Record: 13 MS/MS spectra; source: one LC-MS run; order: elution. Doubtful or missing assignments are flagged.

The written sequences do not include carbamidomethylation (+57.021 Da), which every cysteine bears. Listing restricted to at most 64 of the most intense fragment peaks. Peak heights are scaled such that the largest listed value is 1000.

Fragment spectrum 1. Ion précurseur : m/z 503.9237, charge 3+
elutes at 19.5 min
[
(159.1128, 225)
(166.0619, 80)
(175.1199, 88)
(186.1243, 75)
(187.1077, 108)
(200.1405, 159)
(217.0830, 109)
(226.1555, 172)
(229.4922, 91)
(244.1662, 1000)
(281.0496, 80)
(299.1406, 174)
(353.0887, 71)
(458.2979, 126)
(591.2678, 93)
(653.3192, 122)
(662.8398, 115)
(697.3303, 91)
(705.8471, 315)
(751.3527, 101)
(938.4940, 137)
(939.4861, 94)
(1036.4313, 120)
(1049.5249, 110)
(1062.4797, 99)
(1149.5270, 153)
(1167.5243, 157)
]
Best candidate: VSEQQHDIDTLPK
Reliability: strong, 90%
Alternatives: nothing close
Modifications: none
Mass error: +1.4 ppm
Backbone bonds with an ion: 5 of 12
Labelled peaks: 159.11 -> a2; 187.11 -> b2; 217.08 -> SE internal; 226.16 -> y2-H2O; 244.17 -> y2; 458.30 -> y4; 653.32 -> y11-H2O 2+; 697.33 -> y12-NH3 2+; 705.85 -> y12 2+; 938.49 -> y8; 1049.52 -> y9-NH3

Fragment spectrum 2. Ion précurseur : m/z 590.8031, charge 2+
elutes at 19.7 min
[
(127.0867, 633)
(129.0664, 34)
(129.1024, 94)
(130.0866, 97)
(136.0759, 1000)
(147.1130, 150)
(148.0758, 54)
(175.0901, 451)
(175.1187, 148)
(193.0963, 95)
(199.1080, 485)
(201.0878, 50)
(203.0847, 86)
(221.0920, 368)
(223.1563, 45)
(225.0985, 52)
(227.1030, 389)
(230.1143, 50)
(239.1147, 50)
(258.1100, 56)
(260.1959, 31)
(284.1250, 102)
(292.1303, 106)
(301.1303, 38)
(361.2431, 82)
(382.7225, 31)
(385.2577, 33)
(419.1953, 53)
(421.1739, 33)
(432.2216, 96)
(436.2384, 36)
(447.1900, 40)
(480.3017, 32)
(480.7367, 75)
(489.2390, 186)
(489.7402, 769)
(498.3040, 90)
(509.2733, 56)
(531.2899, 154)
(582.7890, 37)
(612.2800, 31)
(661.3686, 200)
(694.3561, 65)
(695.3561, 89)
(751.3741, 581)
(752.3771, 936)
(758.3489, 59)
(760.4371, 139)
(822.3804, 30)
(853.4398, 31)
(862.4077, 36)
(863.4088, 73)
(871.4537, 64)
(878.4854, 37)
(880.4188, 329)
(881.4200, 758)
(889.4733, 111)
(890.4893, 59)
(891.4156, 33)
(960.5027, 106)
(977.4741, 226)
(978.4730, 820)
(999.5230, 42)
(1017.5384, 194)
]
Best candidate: YGAEVYHTLK
Reliability: very strong, 99%
Alternatives: nothing close
Modifications: none
Mass error: -0.7 ppm
Backbone bonds with an ion: 9 of 9
Labelled peaks: 129.10 -> y1-H2O; 130.09 -> y1-NH3; 136.08 -> Imm-Y; 147.11 -> y1; 193.10 -> a2; 203.08 -> b2-H2O; 221.09 -> b2; 258.11 -> GAE internal; 260.20 -> y2; 292.13 -> b3; 361.24 -> y3; 421.17 -> b4; 436.24 -> y7-H2O 2+; 498.30 -> y4; 509.27 -> y9 2+; 661.37 -> y5; 760.44 -> y6; 889.47 -> y7; 999.52 -> y9-H2O; 1017.54 -> y9

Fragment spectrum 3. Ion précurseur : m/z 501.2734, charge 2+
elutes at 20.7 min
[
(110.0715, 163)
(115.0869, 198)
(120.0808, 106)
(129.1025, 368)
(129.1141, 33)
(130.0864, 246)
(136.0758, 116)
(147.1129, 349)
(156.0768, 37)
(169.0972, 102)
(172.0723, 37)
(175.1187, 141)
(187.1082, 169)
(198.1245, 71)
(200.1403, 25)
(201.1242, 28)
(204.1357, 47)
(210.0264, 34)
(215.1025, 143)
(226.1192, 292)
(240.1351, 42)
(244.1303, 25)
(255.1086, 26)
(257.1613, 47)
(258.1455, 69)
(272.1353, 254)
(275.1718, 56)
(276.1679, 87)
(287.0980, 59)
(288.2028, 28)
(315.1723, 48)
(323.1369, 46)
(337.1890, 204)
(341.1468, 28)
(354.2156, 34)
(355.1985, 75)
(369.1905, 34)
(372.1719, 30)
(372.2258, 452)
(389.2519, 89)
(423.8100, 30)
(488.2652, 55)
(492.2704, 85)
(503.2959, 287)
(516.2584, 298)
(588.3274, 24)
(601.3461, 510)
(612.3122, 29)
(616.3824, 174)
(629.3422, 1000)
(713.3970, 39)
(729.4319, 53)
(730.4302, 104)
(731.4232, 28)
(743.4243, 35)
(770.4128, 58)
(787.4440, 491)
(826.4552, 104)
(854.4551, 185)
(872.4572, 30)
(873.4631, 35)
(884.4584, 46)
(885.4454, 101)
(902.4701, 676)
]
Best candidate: VDGNLNLTR
Reliability: very strong, 99%
Alternatives: nothing close
Modifications: none
Mass error: +2.1 ppm
Backbone bonds with an ion: 8 of 8
Labelled peaks: 129.11 -> Imm-R; 175.12 -> y1; 187.11 -> a2; 215.10 -> b2; 244.13 -> a3; 276.17 -> y2; 287.10 -> DGN internal; 372.23 -> y3-NH3; 389.25 -> y3; 492.27 -> precursor-H2O 2+; 503.30 -> y4; 616.38 -> y5; 713.40 -> y6-NH3; 730.43 -> y6; 770.41 -> y7-NH3; 787.44 -> y7; 884.46 -> y8-H2O; 885.45 -> y8-NH3; 902.47 -> y8
Further peaks fit a co-eluting peptide: RDPFLPQK [z=2] - 147.11 -> y1; 272.14 -> b2; 275.17 -> y2; 369.19 -> b3; 516.26 -> b4; 629.34 -> b5; 729.43 -> y6; 854.46 -> b7

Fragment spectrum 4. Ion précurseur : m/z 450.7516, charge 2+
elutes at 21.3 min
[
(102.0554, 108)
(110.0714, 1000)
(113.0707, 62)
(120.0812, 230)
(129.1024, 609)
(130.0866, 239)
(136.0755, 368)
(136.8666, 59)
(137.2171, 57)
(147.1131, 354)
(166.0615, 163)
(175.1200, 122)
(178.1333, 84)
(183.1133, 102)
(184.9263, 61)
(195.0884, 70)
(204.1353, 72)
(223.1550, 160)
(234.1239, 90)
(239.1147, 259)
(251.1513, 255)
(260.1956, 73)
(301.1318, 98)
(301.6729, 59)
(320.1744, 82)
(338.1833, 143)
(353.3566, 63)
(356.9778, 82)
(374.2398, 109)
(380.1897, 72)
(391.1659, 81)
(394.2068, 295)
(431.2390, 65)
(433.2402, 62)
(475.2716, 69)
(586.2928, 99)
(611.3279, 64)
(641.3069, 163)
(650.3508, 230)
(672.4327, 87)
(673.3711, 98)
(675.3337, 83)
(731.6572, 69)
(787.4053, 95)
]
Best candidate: LHFENLK
Reliability: very strong, 98%
Alternatives: nothing close
Modifications: none
Mass error: +2.4 ppm
Backbone bonds with an ion: 5 of 6
Labelled peaks: 102.06 -> Imm-E; 110.07 -> Imm-H; 120.08 -> Imm-F; 129.10 -> y1-H2O; 130.09 -> y1-NH3; 147.11 -> y1; 223.16 -> a2; 251.15 -> b2; 260.20 -> y2; 374.24 -> y3; 394.21 -> y6 2+; 641.31 -> b5; 650.35 -> y5; 787.41 -> y6

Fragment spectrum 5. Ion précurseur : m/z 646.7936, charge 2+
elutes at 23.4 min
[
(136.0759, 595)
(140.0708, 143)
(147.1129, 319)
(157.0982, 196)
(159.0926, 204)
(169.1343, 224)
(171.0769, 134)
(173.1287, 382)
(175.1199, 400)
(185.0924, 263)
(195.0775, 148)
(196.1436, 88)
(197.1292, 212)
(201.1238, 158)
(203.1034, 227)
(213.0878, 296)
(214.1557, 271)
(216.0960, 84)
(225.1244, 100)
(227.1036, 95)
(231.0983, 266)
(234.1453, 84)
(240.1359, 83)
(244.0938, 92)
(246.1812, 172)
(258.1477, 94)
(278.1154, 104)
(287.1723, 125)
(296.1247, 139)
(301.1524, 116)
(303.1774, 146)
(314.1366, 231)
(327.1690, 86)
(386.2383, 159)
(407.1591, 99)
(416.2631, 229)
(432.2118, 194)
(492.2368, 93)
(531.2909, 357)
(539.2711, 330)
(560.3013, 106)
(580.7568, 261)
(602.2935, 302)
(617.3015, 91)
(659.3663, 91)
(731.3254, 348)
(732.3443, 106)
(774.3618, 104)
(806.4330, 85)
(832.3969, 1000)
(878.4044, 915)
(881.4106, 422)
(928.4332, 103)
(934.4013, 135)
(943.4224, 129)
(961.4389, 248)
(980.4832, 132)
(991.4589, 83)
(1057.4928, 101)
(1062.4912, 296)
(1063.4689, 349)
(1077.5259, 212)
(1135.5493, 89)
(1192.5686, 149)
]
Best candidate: ETTEWDDLQR
Reliability: very strong, 99%
Alternatives: nothing close
Modifications: none
Mass error: +3.5 ppm
Backbone bonds with an ion: 7 of 9
Labelled peaks: 159.09 -> Imm-W; 175.12 -> y1; 203.10 -> a2; 213.09 -> b2-H2O; 231.10 -> b2; 303.18 -> y2; 314.14 -> b3-H2O; 416.26 -> y3; 531.29 -> y4; 832.40 -> y6; 943.42 -> y7-H2O; 961.44 -> y7; 1062.49 -> y8

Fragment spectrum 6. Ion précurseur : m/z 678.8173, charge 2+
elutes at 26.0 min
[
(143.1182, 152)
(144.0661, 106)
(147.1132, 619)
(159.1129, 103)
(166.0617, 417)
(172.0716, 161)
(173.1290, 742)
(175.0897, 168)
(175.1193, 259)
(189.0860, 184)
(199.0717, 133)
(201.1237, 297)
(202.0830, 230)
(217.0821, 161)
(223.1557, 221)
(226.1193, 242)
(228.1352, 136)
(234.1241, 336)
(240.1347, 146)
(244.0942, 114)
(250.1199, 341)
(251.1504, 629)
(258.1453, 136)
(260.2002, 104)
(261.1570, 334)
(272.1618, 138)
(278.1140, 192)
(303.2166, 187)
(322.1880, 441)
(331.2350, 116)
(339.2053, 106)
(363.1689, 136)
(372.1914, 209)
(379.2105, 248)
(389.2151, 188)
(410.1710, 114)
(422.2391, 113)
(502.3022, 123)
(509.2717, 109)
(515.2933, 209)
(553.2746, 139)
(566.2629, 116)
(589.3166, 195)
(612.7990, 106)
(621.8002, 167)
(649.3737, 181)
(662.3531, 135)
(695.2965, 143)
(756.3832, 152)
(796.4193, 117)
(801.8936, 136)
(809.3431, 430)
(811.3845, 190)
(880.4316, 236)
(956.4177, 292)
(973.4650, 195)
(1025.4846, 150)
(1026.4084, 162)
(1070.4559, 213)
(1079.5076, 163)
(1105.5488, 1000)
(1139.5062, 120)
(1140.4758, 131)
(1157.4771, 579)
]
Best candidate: NYDAHFYDALK
Reliability: moderate, 80%
Alternatives: DTNNDFFIQNK at M+1 [very weak, 5%]
Labelled peaks (best match): 147.11 -> y1; 250.12 -> a2; 260.20 -> y2; 278.11 -> b2; 331.24 -> y3; 612.80 -> y10-H2O 2+; 621.80 -> y10 2+; 756.38 -> y6; 1026.41 -> b8; 1079.51 -> y9

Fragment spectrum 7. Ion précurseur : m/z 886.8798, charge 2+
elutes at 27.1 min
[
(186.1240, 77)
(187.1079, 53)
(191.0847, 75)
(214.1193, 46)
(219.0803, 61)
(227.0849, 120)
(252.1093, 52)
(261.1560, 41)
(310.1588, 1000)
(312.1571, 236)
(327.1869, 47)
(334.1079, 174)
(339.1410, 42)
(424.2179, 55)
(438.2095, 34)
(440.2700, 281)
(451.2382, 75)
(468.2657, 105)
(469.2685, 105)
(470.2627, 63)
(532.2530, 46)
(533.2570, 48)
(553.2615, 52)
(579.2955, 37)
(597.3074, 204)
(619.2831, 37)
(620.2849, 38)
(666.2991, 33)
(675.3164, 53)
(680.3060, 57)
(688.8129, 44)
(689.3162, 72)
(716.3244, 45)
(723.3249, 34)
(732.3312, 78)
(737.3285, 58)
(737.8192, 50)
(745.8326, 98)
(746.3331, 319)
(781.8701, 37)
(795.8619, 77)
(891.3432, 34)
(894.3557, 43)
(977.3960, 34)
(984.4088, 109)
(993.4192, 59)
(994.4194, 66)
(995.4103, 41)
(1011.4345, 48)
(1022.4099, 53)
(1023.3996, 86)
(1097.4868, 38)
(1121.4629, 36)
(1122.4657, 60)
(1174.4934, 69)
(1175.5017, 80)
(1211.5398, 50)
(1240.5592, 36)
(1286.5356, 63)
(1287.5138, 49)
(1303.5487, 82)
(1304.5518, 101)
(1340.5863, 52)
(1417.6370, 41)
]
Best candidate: SMDVENINDAMEYNK
Reliability: strong, 90%
Alternatives: nothing close
Modifications: none
Mass error: +3.2 ppm
Backbone bonds with an ion: 9 of 14
Labelled peaks: 191.08 -> a2; 219.08 -> b2; 261.16 -> y2; 334.11 -> b3; 424.22 -> y3; 553.26 -> y4; 666.30 -> y5-H2O; 737.33 -> y6-H2O; 984.41 -> y8; 1097.49 -> y9; 1211.54 -> y10; 1340.59 -> y11

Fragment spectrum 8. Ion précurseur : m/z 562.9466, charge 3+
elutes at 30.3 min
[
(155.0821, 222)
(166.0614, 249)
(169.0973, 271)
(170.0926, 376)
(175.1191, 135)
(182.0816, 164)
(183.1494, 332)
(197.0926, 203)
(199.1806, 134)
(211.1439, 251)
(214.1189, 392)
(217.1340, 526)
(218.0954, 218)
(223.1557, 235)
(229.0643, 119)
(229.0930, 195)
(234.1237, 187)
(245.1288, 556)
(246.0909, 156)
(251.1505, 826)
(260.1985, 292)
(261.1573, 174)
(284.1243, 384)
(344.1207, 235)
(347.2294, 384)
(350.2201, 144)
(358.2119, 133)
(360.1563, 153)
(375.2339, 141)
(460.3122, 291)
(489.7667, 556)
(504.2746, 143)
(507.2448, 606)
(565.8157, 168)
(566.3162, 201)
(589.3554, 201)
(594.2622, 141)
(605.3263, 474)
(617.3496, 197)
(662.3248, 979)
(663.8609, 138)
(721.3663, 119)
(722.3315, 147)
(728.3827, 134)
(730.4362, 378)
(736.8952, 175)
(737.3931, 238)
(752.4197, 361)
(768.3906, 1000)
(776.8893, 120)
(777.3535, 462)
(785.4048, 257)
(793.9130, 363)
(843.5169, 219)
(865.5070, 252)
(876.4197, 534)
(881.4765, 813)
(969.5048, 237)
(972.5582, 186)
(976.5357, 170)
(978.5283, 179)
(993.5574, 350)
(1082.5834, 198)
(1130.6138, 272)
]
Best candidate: NMDPFIESEHIINK
Reliability: strong, 90%
Alternatives: nothing close
Modifications: none
Mass error: +5.7 ppm
Backbone bonds with an ion: 5 of 13
Labelled peaks: 218.10 -> a2; 229.06 -> b2-NH3; 246.09 -> b2; 261.16 -> y2; 663.86 -> y11 2+; 721.37 -> y12 2+; 969.50 -> y8; 1082.58 -> y9
Further peaks fit a co-eluting peptide: VNNDLHQIYEISLK [z=3] - 214.12 -> b2; 260.20 -> y2; 347.23 -> y3; 460.31 -> y4; 589.36 -> y5; 752.42 -> y6; 865.51 -> y7; 993.56 -> y8

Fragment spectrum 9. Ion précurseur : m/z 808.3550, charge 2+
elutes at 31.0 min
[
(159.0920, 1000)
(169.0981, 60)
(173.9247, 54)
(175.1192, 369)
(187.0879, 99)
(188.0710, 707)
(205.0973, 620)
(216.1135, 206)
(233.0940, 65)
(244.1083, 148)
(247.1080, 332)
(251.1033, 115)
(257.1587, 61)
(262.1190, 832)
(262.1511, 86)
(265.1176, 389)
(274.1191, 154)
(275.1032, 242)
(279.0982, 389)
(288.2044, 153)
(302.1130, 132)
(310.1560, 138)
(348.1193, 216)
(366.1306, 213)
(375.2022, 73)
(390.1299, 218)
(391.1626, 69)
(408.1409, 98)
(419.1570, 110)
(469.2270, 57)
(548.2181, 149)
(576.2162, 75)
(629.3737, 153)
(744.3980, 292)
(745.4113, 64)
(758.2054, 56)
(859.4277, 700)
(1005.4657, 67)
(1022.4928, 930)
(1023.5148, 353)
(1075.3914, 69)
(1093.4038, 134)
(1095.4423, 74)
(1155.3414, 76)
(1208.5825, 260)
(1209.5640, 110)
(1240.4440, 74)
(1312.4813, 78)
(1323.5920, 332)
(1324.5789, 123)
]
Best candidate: EYDWYDDNNIIR
Reliability: very strong, 99%
Alternatives: nothing close
Modifications: none
Mass error: +0.2 ppm
Backbone bonds with an ion: 8 of 11
Labelled peaks: 159.09 -> Imm-W; 175.12 -> y1; 251.10 -> YD-CO internal; 265.12 -> a2; 274.12 -> DW-CO internal; 275.10 -> b2-H2O; 279.10 -> YD internal; 288.20 -> y2; 302.11 -> DW internal; 390.13 -> b3-H2O; 408.14 -> b3; 629.37 -> y5; 744.40 -> y6; 859.43 -> y7; 1005.47 -> y8-NH3; 1022.49 -> y8; 1323.59 -> y10

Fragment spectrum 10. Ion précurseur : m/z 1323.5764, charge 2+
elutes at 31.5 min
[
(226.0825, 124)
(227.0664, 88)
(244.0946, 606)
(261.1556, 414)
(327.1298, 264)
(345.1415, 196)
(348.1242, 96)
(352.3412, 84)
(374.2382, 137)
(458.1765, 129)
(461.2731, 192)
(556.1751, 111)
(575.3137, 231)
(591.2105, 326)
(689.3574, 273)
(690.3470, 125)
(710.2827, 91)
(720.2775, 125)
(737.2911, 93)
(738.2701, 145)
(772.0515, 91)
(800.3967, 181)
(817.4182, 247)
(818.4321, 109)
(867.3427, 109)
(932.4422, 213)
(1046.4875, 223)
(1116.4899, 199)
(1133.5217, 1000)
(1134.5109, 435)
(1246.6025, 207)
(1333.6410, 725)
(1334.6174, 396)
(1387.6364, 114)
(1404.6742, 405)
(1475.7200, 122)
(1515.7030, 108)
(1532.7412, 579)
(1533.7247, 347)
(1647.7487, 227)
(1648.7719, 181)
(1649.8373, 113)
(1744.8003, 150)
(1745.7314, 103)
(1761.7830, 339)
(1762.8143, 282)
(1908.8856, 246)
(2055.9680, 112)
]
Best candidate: NETMDFFNDGAASISNDQNNSINK
Reliability: very strong, 98%
Alternatives: nothing close
Modifications: none
Mass error: +3.1 ppm
Backbone bonds with an ion: 20 of 23
Labelled peaks: 226.08 -> b2-H2O; 227.07 -> b2-NH3; 244.09 -> b2; 261.16 -> y2; 327.13 -> b3-H2O; 345.14 -> b3; 348.12 -> TMD internal; 374.24 -> y3; 458.18 -> b4-H2O; 461.27 -> y4; 575.31 -> y5; 591.21 -> b5; 689.36 -> y6; 710.28 -> a6; 720.28 -> b6-H2O; 738.27 -> b6; 800.40 -> y7-NH3; 817.42 -> y7; 867.34 -> b7-H2O; 932.44 -> y8; 1046.49 -> y9; 1116.49 -> y10-NH3; 1133.52 -> y10; 1246.60 -> y11; 1333.64 -> y12; 1387.64 -> y13-NH3; 1404.67 -> y13; 1475.72 -> y14; 1515.70 -> y15-NH3; 1532.74 -> y15; 1647.75 -> y16; 1744.80 -> y17-NH3; 1761.78 -> y17; 1908.89 -> y18; 2055.97 -> y19

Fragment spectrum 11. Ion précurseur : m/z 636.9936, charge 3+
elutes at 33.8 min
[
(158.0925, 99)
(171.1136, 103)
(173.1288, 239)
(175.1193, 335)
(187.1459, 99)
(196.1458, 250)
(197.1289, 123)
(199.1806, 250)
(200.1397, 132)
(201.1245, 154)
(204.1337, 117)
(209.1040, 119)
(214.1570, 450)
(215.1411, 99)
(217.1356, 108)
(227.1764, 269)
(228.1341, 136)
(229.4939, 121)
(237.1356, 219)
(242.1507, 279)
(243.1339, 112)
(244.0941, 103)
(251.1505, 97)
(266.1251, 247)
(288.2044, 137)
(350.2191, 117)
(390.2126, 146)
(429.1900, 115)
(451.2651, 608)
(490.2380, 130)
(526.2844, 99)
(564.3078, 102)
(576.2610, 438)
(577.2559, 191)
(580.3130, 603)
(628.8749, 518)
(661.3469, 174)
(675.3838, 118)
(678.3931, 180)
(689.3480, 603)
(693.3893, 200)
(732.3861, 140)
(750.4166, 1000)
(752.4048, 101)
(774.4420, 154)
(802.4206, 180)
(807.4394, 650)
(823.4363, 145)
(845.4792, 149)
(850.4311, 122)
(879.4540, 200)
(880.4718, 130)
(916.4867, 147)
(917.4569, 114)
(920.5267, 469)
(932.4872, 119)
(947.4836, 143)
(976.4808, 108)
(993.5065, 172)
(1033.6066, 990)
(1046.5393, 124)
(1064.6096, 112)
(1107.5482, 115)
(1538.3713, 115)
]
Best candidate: HQYFILNNEGIEYLR
Reliability: very strong, 99%
Alternatives: nothing close
Modifications: none
Mass error: +3.1 ppm
Backbone bonds with an ion: 13 of 14
Labelled peaks: 158.09 -> y1-NH3; 175.12 -> y1; 266.13 -> b2; 288.20 -> y2; 429.19 -> b3; 451.27 -> y3; 576.26 -> b4; 580.31 -> y4; 661.35 -> a5; 675.38 -> y5-H2O; 689.35 -> b5; 693.39 -> y5; 732.39 -> y12-NH3 2+; 750.42 -> y6; 802.42 -> b6; 879.45 -> y7; 976.48 -> y8-NH3; 993.51 -> y8; 1107.55 -> y9
Further peaks fit a co-eluting peptide: QILLEQVYIR [z=2] - 242.15 -> b2; 678.39 -> y5; 807.44 -> y6; 920.53 -> y7; 1033.61 -> y8

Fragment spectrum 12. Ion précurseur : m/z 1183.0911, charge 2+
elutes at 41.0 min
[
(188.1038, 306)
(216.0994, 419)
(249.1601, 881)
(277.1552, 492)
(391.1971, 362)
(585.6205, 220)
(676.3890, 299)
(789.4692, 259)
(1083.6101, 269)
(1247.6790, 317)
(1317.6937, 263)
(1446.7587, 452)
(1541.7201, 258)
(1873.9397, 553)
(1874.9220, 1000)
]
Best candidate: YINTPSNEEAYFFISTEVIK
Reliability: strong, 90%
Alternatives: nothing close
Modifications: none
Mass error: +6.4 ppm
Backbone bonds with an ion: 8 of 19
Labelled peaks: 188.10 -> NT-CO internal; 216.10 -> NT internal; 249.16 -> a2; 277.16 -> b2; 391.20 -> b3; 676.39 -> y6; 789.47 -> y7; 1083.61 -> y9; 1317.69 -> y11; 1446.76 -> y12; 1873.94 -> y16

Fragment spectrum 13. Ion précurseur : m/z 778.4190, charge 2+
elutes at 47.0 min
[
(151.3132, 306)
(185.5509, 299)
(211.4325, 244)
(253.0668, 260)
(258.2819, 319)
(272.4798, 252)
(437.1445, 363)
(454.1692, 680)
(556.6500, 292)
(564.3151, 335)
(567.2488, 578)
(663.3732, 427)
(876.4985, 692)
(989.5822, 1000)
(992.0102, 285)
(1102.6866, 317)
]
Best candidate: [Gln->pyro-Glu]-QNNNLLNVVEIFR
Reliability: strong, 90%
Alternatives: nothing close
Modifications: cyclisation to pyroglutamate on the N-terminus
Mass error: +5.1 ppm
Backbone bonds with an ion: 5 of 12
Labelled peaks: 437.14 -> b4-NH3; 454.17 -> b4; 564.32 -> y4; 567.25 -> b5; 663.37 -> y5; 876.50 -> y7; 989.58 -> y8

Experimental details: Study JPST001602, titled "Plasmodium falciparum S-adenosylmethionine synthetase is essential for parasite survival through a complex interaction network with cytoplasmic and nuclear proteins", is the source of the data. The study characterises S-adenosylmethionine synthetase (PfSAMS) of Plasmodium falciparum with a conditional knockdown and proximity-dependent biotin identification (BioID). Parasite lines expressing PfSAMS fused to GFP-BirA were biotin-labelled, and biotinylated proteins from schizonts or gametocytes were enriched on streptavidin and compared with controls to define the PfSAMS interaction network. Conditions of this sample: organism: Plasmodium falciparum; strain: NF54; extract: streptavidin pull-down of biotinylated proteins; method: nanoLC-MS/MS Orbitrap Exploris 480 DDA positive mode. For digestion, trypsin was used. Fragmented by HCD.